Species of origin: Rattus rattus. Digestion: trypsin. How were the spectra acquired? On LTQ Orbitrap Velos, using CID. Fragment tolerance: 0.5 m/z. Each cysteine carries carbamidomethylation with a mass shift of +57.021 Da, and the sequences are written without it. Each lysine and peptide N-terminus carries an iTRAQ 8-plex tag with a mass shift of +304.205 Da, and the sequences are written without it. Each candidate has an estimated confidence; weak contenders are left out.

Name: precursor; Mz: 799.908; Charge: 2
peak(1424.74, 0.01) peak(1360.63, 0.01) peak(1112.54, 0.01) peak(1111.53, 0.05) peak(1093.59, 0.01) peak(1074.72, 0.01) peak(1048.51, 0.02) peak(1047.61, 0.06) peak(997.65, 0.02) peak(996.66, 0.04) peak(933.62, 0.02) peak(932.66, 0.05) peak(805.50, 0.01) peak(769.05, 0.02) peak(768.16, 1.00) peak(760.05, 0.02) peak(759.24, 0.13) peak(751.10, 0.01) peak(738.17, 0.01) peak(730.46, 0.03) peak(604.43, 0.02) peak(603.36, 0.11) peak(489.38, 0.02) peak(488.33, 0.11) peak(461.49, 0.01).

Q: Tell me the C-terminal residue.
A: Arginine, written R.

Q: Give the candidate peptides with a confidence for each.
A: RM(ox)GESDDSILR, probability 99%

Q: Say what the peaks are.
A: 488.33 is y4, 489.38 is y4 isotope, 603.36 is y5, 604.43 is y5 isotope, 996.66 is b6, 997.65 is b6 isotope, 1111.53 is b7, 1112.54 is b7 isotope, 1424.74 is b10

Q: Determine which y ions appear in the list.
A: y4 and y5.

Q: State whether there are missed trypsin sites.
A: Yes, 1: after R1.

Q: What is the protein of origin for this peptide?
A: Small ribosomal subunit protein eS21 (Rps21, P05765, Rattus norvegicus), residues 61 to 71 (shared; other genes: 2).